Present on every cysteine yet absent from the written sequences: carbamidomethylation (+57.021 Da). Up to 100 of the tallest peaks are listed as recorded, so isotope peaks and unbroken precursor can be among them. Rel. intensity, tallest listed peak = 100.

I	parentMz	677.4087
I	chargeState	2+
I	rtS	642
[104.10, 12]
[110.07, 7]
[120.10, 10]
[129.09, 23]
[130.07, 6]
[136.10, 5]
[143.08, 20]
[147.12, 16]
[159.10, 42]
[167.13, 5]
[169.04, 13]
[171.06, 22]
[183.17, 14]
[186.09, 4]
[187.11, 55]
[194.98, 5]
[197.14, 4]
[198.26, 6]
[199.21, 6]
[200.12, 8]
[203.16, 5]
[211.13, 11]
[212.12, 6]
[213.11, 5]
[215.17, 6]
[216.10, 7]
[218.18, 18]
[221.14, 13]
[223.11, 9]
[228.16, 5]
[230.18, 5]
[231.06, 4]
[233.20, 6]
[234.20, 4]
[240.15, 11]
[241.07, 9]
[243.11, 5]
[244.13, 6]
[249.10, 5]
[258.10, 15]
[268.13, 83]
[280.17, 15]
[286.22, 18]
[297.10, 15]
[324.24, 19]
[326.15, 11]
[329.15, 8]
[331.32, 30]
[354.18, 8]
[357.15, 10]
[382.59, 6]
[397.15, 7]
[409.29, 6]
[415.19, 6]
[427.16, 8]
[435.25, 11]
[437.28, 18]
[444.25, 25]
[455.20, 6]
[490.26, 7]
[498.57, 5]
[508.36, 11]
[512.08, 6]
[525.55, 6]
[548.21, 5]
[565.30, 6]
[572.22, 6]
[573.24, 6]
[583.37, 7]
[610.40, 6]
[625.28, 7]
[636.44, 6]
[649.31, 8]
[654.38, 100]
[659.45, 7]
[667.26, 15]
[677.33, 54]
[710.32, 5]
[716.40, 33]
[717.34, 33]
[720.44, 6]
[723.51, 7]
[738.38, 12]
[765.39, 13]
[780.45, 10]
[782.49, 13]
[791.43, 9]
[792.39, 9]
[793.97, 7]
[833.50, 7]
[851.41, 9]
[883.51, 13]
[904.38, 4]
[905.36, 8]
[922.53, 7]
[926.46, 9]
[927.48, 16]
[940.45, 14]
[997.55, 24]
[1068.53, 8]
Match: VSVAGGTQPLLLAK, firm, 99%
Modifications: none | Monoisotopic mass: 1352.8028 Da | Error: +0.1 ppm | Bond coverage: 11 of 13
Ion assignments:
129.09 y1-H2O
147.12 y1
159.10 a2
169.04 b2-H2O
187.11 b2
200.12 y2-H2O
218.18 y2
258.10 a3
268.13 b3-H2O
286.22 b3
329.15 a4
331.32 y3
357.15 b4
444.25 y4
572.22 b7
636.44 y6-H2O
654.38 y6
765.39 y7-NH3
780.45 b9-NH3
782.49 y7
883.51 y8
922.53 y9-H2O
940.45 y9
997.55 y10
1068.53 y11

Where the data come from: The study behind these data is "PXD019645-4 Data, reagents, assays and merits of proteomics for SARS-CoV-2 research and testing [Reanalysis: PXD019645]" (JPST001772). Enzymatic digestion was performed using trypsin. Mass spectrometer used: Orbitrap Fusion Lumos. Fragment tolerance: 0.5 m/z.